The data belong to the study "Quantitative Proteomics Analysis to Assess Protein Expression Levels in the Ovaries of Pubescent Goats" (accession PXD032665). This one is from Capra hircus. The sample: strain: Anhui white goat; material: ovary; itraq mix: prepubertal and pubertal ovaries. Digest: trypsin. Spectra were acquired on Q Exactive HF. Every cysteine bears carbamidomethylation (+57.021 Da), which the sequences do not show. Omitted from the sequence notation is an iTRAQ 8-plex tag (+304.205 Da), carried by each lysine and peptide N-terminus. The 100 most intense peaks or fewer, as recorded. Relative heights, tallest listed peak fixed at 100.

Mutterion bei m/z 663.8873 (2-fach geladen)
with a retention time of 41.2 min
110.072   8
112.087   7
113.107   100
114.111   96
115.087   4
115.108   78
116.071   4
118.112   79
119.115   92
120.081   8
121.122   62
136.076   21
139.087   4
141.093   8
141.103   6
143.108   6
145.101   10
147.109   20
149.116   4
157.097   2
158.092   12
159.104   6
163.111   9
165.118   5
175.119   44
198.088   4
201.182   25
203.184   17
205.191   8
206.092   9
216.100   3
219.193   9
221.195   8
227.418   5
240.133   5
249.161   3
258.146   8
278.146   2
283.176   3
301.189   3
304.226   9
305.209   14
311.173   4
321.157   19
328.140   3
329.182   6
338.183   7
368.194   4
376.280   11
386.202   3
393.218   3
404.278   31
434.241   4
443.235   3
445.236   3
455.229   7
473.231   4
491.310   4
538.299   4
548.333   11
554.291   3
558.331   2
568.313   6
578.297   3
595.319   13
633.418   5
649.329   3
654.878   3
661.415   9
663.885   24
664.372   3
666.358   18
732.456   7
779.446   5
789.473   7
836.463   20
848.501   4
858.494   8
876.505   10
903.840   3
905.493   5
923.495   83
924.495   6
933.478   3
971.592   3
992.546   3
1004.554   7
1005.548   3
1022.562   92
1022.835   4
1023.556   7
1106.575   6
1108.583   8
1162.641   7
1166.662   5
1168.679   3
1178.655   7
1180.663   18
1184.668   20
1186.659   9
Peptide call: VSGLAGSIYR [very strong, 99%]
Modified residues: only the fixed ones
Chemical formula: C52[13C]7H99N16[15N]O17
Theoretical neutral mass: 1325.7610 Da
Precursor mass error: -0.7 ppm
Backbone bonds with an ion: 9 of 9
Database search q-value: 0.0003
Observed mass: 1325.760 Da
Order taken from the database: none
Fragment annotation: 175.119 y1 +R, 338.183 y2 +Y, 538.299 y4 +SI, 595.319 y5 +G, 666.358 y6 +A, 779.446 y7 +L, 836.463 y8 +G, 923.495 y9 +S, 404.278 b1 +V, 491.310 b2 +S, 548.333 b3 +G, 661.415 b4 +L, 732.456 b5 +A, 789.473 b6 +G, 876.505 b7 +S, 158.092 y1-NH3, 321.157 y2-NH3, 434.241 y3-NH3, 578.297 y5-NH3, 649.329 y6-NH3, 905.493 y9-H2O, 858.494 b7-H2O, 971.592 b8-H2O, 376.280 a1, 654.878 prec-H2O(2+), 663.885 prec(2+), 198.088 int. AGS-H2O, 216.100 int. AGS, 240.133 int. SGL-H2O, 258.146 int. SGL, 329.182 int. SGLA, 112.087 R-NH3 immonium, 136.076 Y immonium, 113.107 tag reporter, 114.111 tag reporter, 115.108 tag reporter, 118.112 tag reporter, 119.115 tag reporter, 121.122 tag reporter, 924.495 y9 M+1